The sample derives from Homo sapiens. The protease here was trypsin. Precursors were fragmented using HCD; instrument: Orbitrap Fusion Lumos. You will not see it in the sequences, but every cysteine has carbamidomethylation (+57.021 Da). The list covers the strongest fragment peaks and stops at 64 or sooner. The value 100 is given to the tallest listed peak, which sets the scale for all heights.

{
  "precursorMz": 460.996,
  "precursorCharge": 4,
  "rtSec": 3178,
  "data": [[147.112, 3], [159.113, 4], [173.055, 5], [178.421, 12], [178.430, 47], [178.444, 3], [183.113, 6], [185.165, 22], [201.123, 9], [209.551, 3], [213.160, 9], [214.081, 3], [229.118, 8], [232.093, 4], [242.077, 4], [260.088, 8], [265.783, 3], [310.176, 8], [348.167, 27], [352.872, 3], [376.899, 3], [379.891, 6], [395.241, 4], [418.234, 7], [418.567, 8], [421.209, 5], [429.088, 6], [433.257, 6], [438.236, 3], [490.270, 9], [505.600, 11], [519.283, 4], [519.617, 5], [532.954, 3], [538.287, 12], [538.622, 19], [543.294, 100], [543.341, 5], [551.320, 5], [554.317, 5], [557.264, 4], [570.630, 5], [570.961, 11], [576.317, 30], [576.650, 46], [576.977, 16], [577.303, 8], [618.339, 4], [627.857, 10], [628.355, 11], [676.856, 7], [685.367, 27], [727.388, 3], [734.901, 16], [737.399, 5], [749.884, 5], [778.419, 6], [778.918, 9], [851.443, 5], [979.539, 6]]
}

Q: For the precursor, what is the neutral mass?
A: Neutral mass = 4 × (m/z − 1.00728) = 1839.955 Da.

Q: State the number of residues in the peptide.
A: Its length is 15 residues.

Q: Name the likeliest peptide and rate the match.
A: {"LDGSVDFKKNWIQYK": "near certain, 99%"}

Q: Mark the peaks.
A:
685.367 → y(10)^2+
538.622 → y(13)^3+ M+1
734.901 → y(11)^2+
538.287 → y(13)^3+
628.355 → y(9)^2+ M+1
627.857 → y(9)^2+
490.270 → y(7)^2+
778.918 → y(12)^2+ M+1
201.123 → a(2)
229.118 → b(2)
260.088 → int(DGS)
310.176 → y(2)
676.856 → y(10)-NH3^2+
778.419 → y(12)^2+
979.539 → y(7)
554.317 → y(8)^2+
851.443 → y(6)
737.399 → y(5)
519.617 → y(12)^3+ M+1
421.209 → y(3)-NH3
551.320 → y(4)
242.077 → int(DGS-H2O)
519.283 → y(12)^3+
438.236 → y(3)
147.112 → y(1)

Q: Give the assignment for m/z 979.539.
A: m/z 979.539 corresponds to y(7), i.e. the last 7 residues (KNWIQYK), charge 1+.